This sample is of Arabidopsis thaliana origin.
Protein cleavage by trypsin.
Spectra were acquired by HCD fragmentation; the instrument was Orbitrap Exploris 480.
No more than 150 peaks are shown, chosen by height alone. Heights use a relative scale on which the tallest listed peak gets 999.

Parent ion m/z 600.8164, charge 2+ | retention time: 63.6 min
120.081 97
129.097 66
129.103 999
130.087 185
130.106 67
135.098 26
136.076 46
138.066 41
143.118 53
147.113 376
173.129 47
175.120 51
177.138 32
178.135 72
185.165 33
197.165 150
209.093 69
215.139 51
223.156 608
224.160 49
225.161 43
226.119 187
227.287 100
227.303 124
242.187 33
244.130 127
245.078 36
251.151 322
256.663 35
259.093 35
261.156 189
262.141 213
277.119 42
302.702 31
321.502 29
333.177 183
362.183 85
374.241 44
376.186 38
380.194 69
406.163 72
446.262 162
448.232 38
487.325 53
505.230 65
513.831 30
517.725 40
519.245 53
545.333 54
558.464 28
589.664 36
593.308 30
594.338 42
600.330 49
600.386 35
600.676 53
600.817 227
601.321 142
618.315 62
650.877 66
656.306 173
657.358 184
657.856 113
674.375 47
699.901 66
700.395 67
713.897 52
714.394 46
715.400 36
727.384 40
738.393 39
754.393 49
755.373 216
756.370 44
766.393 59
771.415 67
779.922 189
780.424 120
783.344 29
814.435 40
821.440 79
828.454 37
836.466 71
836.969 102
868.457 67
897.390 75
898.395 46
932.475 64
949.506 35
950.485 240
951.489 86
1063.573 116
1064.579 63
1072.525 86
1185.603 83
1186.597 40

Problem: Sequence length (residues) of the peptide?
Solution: Residue count: 10.

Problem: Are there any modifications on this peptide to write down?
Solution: Yes, it has deamidation on Q5.

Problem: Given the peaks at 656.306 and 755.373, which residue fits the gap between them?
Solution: The two peaks differ by 99.067; this matches valine (V), residue mass 99.068.

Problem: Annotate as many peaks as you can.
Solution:
- 147.113: y1
- 262.141: y2
- 333.177: y3
- 446.262: y4
- 545.333: y5
- 674.375: y6
- 821.440: y7
- 950.485: y8
- 1063.573: y9
- 251.151: b2
- 380.194: b3
- 656.306: b5
- 755.373: b6
- 868.457: b7
- 129.103: y1-H2O
- 130.087: y1-NH3
- 244.130: y2-H2O
- 932.475: y8-H2O
- 362.183: b3-H2O
- 223.156: a2
- 727.384: a6
- 600.817: p 2+
- 277.119: int. EF
- 376.186: int. FQ(+0.98)V
- 406.163: int. EFQ(+0.98)
- 505.230: int. EFQ(+0.98)V
- 519.245: int. IEFQ(+0.98)
- 120.081: immonium F
- 130.106: y1-H2O isotope
- 224.160: a2 isotope
- 601.321: p 2+ isotope
- 756.370: b6 isotope
- 951.489: y8 isotope
- 1064.579: y9 isotope

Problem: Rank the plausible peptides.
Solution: HIEFQ(+0.98)VLADK (99%)

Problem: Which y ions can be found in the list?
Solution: y1, y2, y3, y4, y5, y6, y7, y8 and y9.